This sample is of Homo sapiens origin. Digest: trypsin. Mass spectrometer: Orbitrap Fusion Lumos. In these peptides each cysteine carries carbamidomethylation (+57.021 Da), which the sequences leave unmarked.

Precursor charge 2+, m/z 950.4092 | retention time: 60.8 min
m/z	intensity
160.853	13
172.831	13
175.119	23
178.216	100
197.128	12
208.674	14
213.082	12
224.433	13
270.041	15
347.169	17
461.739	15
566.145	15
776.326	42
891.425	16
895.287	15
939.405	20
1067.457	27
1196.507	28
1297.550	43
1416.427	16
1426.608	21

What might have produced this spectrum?
LTEMQTEQYWNEGDR
Posterior probability: 0.99

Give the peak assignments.
175.12 → y1
347.17 → y3
776.33 → y6
939.41 → y7
1067.46 → y8
1196.51 → y9
1297.55 → y10
197.13 → b2-H2O

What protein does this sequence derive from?
AFG1-like ATPase (AFG1L, Q8WV93), residues 464 to 478.

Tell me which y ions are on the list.
y1, y3, y6, y7, y8, y9 and y10.